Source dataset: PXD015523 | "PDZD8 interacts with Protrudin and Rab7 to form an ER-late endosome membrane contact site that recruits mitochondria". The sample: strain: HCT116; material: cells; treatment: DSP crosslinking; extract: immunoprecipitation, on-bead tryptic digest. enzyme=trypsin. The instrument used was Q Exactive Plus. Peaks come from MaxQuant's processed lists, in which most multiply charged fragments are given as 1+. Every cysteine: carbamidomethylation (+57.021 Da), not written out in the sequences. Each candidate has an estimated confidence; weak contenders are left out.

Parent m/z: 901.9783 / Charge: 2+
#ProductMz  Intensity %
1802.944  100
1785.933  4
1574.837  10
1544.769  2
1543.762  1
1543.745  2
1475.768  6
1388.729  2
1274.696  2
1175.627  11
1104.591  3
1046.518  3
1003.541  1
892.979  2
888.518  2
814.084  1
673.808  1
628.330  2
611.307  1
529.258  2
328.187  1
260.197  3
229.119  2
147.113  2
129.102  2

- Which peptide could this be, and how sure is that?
  LDVSNVATDTERLELK
Match confidence: 99%

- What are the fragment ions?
  y1 at 147.113; y2 at 260.197; y7 at 888.518; y8 at 1003.541; y9 at 1104.591; y10 at 1175.627; y11 at 1274.696; y12 at 1388.729; y13 at 1475.768; y14 at 1574.837; b2 at 229.119; b3 at 328.187; b5 at 529.258; b6 at 628.330; b14 at 1543.762; y1-H2O at 129.102; b6-NH3 at 611.307; precursor-H2O 2+ at 892.979; precursor at 1802.944; b14 M+1 at 1544.769

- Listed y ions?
  y1, y2, y7, y8, y9, y10, y11, y12, y13 and y14.

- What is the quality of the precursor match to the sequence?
  The deviation from the calculated m/z of 901.9784 is -0.1 ppm.